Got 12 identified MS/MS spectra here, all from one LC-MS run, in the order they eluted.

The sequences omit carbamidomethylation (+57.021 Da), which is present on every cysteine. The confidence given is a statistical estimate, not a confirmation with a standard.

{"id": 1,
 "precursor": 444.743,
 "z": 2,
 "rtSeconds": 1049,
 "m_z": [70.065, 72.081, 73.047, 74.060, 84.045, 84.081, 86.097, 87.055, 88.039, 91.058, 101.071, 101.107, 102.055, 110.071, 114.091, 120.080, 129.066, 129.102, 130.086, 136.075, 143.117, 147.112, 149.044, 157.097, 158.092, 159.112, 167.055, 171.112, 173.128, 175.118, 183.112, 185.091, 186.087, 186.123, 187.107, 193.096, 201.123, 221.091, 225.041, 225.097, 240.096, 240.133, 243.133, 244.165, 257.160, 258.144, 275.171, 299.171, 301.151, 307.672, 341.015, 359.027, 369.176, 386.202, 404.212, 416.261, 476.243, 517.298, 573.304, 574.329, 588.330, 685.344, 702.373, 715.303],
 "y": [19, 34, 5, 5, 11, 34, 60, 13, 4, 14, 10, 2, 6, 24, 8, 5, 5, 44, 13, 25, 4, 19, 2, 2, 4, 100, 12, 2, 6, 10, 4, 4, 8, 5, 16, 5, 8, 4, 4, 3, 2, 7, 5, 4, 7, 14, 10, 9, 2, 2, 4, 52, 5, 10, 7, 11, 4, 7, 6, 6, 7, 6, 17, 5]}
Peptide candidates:
1. SVNAIEQK - high, 99%
Modified residues: none; Matched intensity: 62%
Assignments: 159.112 a2 | 86.097 L/I immonium | 129.102 y1-H2O | 84.081 K-NH3 immonium | 72.081 V immonium | 147.112 y1 | 702.373 y6 | 187.107 b2 | 258.144 y2-NH3 | 130.086 y1-NH3 | 87.055 N immonium | 84.045 E-H2O immonium | 386.202 y3-H2O | 101.071 Q immonium | 275.171 y2 | 299.171 int(NAI) | 186.087 int(NA) | 517.298 y4 | 257.160 y2-H2O | 404.212 y3 | 588.330 y5 | 102.055 E immonium | 685.344 y6-NH3 | 243.133 int(IE) | 158.092 int(NA-CO) | 101.107 K immonium | 301.151 b3

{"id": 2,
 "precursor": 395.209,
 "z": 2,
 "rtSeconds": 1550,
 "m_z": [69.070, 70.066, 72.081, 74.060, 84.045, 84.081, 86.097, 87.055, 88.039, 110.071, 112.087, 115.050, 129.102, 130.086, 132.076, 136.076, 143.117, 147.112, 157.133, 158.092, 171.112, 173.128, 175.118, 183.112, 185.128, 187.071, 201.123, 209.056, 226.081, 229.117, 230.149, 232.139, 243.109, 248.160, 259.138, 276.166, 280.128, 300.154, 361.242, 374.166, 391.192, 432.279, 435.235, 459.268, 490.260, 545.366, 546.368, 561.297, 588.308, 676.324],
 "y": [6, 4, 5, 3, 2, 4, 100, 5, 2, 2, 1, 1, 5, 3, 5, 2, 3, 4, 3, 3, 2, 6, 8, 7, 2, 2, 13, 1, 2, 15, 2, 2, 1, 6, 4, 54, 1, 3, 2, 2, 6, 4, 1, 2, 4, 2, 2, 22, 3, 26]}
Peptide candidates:
1. IDAVDTR - high, 99%
Modified residues: none; Matched intensity: 75%
Assignments: 86.097 L/I immonium | 276.166 y2 | 676.324 y6 | 561.297 y5 | 229.117 b2 | 201.123 a2 | 175.118 y1 | 391.192 y3 | 72.081 V immonium | 490.260 y4 | 259.138 y2-NH3 | 158.092 y1-NH3 | 300.154 b3 | 143.117 int(AV-CO) | 74.060 T immonium | 374.166 y3-NH3 | 88.039 D immonium | 171.112 int(AV) | 187.071 int(DA) | 112.087 R-NH3 immonium

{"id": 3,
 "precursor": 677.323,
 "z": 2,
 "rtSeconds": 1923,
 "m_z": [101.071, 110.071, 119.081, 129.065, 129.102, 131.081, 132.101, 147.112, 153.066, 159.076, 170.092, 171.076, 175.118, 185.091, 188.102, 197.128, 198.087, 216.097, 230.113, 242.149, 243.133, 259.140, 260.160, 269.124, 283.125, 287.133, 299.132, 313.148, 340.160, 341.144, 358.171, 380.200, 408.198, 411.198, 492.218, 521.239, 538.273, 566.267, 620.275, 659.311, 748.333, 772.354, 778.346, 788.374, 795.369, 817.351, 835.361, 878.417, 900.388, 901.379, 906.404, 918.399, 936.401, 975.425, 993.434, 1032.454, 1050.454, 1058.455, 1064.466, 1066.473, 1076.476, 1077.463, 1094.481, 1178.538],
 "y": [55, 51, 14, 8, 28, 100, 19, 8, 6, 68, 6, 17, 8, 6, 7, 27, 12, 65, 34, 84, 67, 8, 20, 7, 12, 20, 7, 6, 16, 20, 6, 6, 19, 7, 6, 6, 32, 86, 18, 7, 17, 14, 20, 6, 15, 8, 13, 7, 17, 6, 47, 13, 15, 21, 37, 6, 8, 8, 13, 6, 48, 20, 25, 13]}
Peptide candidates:
1. SAGAAAHPDQSTQL - high, 99%
Modified residues: none; Matched intensity: 73%
Assignments: 131.081 a2 | 566.267 b7 | 242.149 y2-H2O | 159.076 b2 | 243.133 y2-NH3 | 216.097 b3 | 101.071 Q immonium | 110.071 H immonium | 1076.476 b12-H2O | 906.404 b10 | 993.434 b11 | 230.113 int(TQ) | 538.273 a7 | 1094.481 b12 | 975.425 b11-H2O | 260.160 y2 | 341.144 int(PDQ) | 778.346 b9 | 1077.463 b12-NH3 | 287.133 b4 | 132.101 y1 | 340.160 b5-H2O | 1178.538 y12-NH3 | 198.087 b3-H2O | 129.065 int(AG) | 259.140 a4 | 269.124 b4-H2O | 411.198 b6-H2O | 188.102 a3 | 788.374 y7 | 358.171 b5

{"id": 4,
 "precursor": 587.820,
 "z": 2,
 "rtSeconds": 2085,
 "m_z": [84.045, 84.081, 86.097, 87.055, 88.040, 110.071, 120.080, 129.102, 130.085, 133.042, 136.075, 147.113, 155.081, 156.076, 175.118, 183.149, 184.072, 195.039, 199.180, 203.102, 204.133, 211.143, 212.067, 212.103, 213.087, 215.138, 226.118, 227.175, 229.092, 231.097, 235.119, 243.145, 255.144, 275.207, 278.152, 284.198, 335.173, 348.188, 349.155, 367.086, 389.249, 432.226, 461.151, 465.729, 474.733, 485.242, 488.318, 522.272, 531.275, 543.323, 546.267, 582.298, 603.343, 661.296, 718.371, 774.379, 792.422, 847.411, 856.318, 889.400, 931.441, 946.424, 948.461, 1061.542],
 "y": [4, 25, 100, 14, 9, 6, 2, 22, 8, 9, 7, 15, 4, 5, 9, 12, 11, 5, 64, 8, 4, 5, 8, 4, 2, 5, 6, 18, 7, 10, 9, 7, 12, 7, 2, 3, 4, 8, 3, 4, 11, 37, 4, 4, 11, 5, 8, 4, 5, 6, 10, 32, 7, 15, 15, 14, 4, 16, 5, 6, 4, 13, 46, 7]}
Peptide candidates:
1. LLTEDDVNKK - high, 99%
Modified residues: none; Matched intensity: 61%
Assignments: 86.097 L/I immonium | 199.180 a2 | 948.461 y8 | 84.081 K-NH3 immonium | 129.102 y1-H2O | 227.175 b2 | 847.411 y7 | 147.113 y1 | 718.371 y6 | 87.055 N immonium | 474.733 y8²⁺ | 389.249 y3 | 231.097 int(TE) | 88.040 D immonium | 203.102 int(TE-CO) | 130.085 y1-NH3 | 488.318 y4 | 1061.542 y9 | 243.145 int(NK) | 275.207 y2 | 603.343 y5 | 531.275 y9²⁺ | 215.138 int(LT) | 84.045 E-H2O immonium | 465.729 y8-H2O²⁺ | 931.441 y8-NH3 | 461.151 int(TEDD) | 522.272 y9-H2O²⁺ | 213.087 int(TE-H2O)

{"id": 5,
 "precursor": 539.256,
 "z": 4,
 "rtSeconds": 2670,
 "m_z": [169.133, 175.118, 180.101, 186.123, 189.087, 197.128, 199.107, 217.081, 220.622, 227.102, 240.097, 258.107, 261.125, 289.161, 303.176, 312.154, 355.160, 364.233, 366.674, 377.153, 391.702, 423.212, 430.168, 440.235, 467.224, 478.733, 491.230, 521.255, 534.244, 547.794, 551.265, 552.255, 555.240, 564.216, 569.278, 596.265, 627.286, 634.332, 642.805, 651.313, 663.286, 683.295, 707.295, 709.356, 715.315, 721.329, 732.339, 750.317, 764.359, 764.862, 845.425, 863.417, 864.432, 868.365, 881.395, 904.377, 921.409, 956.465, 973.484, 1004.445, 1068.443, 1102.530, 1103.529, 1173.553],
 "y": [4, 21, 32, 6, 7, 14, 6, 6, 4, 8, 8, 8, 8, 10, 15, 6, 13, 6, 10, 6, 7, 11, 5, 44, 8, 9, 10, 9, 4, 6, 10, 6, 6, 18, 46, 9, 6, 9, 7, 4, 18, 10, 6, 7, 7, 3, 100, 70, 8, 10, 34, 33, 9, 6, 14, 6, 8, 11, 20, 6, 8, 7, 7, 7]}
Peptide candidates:
1. LM(ox)QTHPEQAEQIYEHQR - high, 99%
Modified residues: oxidation on M2; Matched intensity: 59%
Assignments: 732.339 y5 | 569.278 y4 | 440.235 y3 | 845.425 y6 | 175.118 y1 | 973.484 y7 | 303.176 y2 | 197.128 b2-CH4SO | 355.160 int(PEQ) | 956.465 y7-NH3 | 423.212 y6²⁺ | 491.230 b8²⁺ | 683.295 int(PEQAEQ) | 366.674 y5²⁺ | 551.265 y4-H2O | 764.862 y12²⁺ isotope | 478.733 y7-NH3²⁺ | 764.359 y12²⁺ | 258.107 int(EQ) | 261.125 b2 | 227.102 int(PE) | 240.097 int(EQ-H2O) | 642.805 y10-NH3²⁺ | 1103.529 y8 isotope | 715.315 y5-NH3 | 1102.530 y8 | 1173.553 y9 | 555.240 int(PEQAE) | 627.286 b5 | 199.107 int(PE-CO) | 552.255 y4-NH3 | 430.168 int(YEH) | 651.313 y10²⁺ | 220.622 y3²⁺

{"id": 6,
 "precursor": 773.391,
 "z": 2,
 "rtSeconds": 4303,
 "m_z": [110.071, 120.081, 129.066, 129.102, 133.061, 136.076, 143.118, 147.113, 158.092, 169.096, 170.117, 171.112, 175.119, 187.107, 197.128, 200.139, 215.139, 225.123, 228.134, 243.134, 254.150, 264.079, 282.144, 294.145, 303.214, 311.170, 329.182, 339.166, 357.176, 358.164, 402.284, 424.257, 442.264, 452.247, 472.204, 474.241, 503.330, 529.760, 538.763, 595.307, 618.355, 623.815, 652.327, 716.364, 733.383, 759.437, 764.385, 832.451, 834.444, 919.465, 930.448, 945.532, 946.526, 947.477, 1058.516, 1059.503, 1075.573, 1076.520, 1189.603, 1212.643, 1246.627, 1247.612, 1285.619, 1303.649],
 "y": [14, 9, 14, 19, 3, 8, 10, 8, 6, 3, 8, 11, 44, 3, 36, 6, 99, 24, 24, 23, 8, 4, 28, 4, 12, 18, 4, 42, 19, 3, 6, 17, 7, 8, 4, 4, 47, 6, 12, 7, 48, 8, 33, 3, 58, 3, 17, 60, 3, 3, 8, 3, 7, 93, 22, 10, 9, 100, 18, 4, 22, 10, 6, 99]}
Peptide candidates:
1. EIGGLEDVDDTVKR - high, 99%
Modified residues: none; Matched intensity: 81%
Assignments: 1076.520 y9 | 1303.649 y12 | 215.139 a2 | 947.477 y8 | 832.451 y7 | 733.383 y6 | 618.355 y5 | 503.330 y4 | 175.119 y1 | 339.166 b4-H2O | 652.327 y12²⁺ | 282.144 b3-H2O | 228.134 int(IGG) | 225.123 b2-H2O | 243.134 b2 | 1058.516 y9-H2O | 1246.627 y11 | 357.176 b4 | 1189.603 y10 | 764.385 parent-H2O²⁺ | 538.763 y9²⁺ | 303.214 y2 | 171.112 int(IG) | 143.118 int(IG-CO) | 1059.503 y9-NH3 | 930.448 y8-NH3 | 623.815 y11²⁺ | 452.247 b5-H2O | 595.307 y10²⁺ | 402.284 y3 | 529.760 y9-H2O²⁺ | 158.092 y1-NH3 | 474.241 y8²⁺ | 329.182 a4

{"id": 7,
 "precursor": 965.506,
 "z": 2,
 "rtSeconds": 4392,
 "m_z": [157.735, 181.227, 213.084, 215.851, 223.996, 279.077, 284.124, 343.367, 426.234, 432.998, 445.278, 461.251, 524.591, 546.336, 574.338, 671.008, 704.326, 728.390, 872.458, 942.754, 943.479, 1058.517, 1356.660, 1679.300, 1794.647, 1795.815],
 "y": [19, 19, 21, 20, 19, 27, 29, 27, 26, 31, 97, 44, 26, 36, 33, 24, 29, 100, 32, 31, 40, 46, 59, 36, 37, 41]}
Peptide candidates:
1. KGQFIGQIDAGSPADAGGLK - fairly high, 90%
Modified residues: none; Matched intensity: 51%
Assignments: 728.390 y8 | 445.278 y5 | 1356.660 y15 | 1058.517 y12 | 461.251 b4 | 943.479 y11 | 574.338 b5 | 872.458 y10 | 284.124 int(PAD)

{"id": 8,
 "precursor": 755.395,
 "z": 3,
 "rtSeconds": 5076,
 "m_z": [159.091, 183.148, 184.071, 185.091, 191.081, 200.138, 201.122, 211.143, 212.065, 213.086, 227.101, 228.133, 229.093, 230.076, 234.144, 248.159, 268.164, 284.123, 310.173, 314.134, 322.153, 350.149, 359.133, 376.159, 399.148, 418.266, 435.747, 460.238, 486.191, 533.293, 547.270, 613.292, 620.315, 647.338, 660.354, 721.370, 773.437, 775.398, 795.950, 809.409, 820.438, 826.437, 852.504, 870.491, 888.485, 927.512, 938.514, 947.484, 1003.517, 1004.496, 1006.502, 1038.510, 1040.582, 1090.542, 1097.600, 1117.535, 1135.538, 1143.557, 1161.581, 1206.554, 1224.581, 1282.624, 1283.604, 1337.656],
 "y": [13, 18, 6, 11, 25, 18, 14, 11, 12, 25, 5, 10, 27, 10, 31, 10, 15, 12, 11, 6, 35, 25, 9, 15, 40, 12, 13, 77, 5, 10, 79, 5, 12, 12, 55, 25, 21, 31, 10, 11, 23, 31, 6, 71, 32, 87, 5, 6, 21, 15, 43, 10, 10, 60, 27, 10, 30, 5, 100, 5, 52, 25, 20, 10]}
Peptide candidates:
1. LKVNAGNEPDADIGPLISPESK - fairly high, 90%
Modified residues: none; Matched intensity: 42%
Assignments: 927.512 y9 | 547.270 y5 | 460.238 y4 | 870.491 y8 | 660.354 y6 | 1224.581 b12 | 399.148 int(PDAD) | 826.437 b8 | 234.144 y2 | 773.437 y7 | 268.164 int(IGP) | 435.747 y8²⁺ | 284.123 int(PDA) | 809.409 b8-NH3 | 1040.582 y10 | 1038.510 b10 | 1337.656 b13 | 314.134 int(SPE)
Likely co-fragmented peptide: YWASDLQNSVATR, 2+, precursor 755.87. Ions: 350.149 b2 | 775.398 y7 | 888.485 y8 | 1003.517 y9 | 1090.542 y10 | 1161.581 y11

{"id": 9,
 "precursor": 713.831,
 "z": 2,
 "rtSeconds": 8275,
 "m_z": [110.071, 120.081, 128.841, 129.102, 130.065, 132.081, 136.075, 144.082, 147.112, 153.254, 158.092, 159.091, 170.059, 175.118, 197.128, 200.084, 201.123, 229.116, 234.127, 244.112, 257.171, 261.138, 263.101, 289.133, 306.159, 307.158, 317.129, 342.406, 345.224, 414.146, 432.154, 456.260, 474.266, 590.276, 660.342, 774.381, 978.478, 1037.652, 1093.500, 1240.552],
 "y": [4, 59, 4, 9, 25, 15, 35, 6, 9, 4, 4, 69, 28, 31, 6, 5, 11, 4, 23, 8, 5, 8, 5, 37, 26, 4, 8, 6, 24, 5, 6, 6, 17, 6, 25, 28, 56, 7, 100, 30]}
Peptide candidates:
1. WFDGFNWEGLR - high, 99%
Modified residues: none; Matched intensity: 63%
Assignments: 1093.500 y9 | 159.091 W immonium | 120.081 F immonium | 978.478 y8 | 175.118 y1 | 1240.552 y10 | 774.381 y6 | 306.159 a2 | 660.342 y5 | 345.224 y3 | 474.266 y4 | 456.260 y4-H2O | 263.101 int(FD) | 158.092 y1-NH3

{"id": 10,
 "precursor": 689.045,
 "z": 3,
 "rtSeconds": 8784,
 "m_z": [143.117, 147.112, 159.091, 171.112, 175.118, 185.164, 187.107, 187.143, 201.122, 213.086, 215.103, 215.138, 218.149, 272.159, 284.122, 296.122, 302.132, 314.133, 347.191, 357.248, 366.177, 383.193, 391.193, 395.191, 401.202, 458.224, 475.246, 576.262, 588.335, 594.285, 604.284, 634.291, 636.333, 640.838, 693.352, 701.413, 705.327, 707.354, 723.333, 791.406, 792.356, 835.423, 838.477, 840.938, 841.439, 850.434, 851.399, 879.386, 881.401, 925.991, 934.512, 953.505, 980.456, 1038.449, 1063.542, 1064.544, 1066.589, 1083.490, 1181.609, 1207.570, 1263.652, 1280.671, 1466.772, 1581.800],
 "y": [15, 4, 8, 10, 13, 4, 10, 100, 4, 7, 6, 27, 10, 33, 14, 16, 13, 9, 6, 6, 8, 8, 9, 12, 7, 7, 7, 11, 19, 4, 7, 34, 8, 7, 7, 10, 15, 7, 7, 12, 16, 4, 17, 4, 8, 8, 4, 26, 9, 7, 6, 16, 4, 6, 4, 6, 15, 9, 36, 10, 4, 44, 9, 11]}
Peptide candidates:
1. TLGLVDSVVDIDHLLQEAK - high, 99%
Modified residues: none; Matched intensity: 61%
Assignments: 187.143 a2 | 1280.671 y11 | 1181.609 y10 | 272.159 b3 | 215.138 b2 | 588.335 y5 | 838.477 y7 | 953.505 y8 | 1066.589 y9 | 143.117 int(LG-CO) | 284.122 int(VDS-H2O) | 302.132 int(VDS) | 791.406 y14²⁺ | 1581.800 y14 | 171.112 int(LG) | 187.107 int(SV) | 701.413 y6 | 218.149 y2 | 1466.772 y13 | 366.177 int(IDH) | 925.991 y17²⁺ | 475.246 y4 | 640.838 y11²⁺ | 401.202 int(VDSV) | 458.224 y4-NH3 | 347.191 y3 | 215.103 int(VD) | 147.112 y1 | 201.122 y2-NH3 | 1263.652 y11-NH3 | 840.938 y15²⁺

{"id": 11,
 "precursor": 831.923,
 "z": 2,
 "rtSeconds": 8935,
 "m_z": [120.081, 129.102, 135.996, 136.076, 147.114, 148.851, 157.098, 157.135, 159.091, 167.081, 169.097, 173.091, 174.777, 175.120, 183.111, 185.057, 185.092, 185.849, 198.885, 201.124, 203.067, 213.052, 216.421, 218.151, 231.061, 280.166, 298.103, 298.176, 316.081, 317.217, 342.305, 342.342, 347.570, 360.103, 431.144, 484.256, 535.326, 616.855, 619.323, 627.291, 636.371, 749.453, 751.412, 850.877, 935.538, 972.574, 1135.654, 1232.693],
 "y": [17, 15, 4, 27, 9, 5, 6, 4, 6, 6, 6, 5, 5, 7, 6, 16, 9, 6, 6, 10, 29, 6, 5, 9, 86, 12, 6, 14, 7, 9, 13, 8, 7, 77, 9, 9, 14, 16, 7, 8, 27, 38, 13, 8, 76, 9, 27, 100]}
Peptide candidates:
1. DDEAPSIWLTAFVAK - high, 99%
Modified residues: none; Matched intensity: 78%
Assignments: 1232.693 y11 | 231.061 b2 | 360.103 b3 | 935.538 y8 | 749.453 y7 | 203.067 a2 | 1135.654 y10 | 636.371 y6 | 120.081 F immonium | 616.855 y11²⁺ | 129.102 y1-H2O | 298.176 int(PSI) | 535.326 y5 | 280.166 int(PSI-H2O) | 201.124 y2-NH3 | 317.217 y3 | 218.151 y2 | 431.144 b4 | 484.256 int(PSIW) | 185.092 int(PS) | 147.114 y1 | 213.052 b2-H2O | 159.091 W immonium | 157.098 int(PS-CO) | 169.097 int(AP) | 167.081 int(PS-H2O) | 173.091 int(TA)

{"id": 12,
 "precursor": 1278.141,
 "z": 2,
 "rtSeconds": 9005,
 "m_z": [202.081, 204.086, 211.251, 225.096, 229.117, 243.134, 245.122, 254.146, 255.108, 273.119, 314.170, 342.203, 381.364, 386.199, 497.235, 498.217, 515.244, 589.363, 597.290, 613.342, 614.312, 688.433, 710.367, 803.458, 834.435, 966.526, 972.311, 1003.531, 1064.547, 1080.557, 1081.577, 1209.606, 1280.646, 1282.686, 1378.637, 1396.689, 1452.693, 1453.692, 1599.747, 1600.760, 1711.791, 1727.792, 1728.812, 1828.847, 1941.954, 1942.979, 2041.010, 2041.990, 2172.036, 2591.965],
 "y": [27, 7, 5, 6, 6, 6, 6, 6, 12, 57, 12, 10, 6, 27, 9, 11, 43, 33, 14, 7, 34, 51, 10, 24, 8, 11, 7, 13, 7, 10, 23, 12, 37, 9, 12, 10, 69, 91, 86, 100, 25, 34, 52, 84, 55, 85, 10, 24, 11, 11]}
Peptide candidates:
1. NSALEVLTQFGDAENYDVTSLLR - high, 99%
Modified residues: none; Matched intensity: 76%
Assignments: 1600.760 y14 isotope | 1453.692 y13 isotope | 1599.747 y14 | 1828.847 y16 | 1452.693 y13 | 273.119 b3 | 1941.954 y17 | 688.433 y6 | 515.244 b5 | 1280.646 y11 | 614.312 b6 | 1727.792 y15 | 589.363 y5 | 386.199 b4 | 202.081 b2 | 803.458 y7 | 597.290 b6-NH3 | 1378.637 y12-NH3 | 255.108 b3-H2O | 314.170 int(ALE) | 1209.606 y10 | 966.526 y8 | 498.217 b5-NH3 | 342.203 int(LEV) | 710.367 b7-NH3 | 2041.010 y18 | 1080.557 y9 | 497.235 b5-H2O | 229.117 int(EV) | 243.134 int(LE) | 245.122 a3

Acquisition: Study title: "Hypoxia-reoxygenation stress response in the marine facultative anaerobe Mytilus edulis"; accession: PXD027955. The sample comes from Mytilus edulis. Digestive gland mitochondria; Pro-Q Diamond phosphoprotein enrichment; short SDS-PAGE, in-gel reduction, alkylation, trypsin digestion, StageTip cleanup; nano-LC reversed phase ESI-MS/MS on Q Exactive Plus, label-free. Sample details: material: digestive gland mitochondria; extract: phosphoprotein enrichment; treatment: normoxic control. Proteolytic enzyme: trypsin.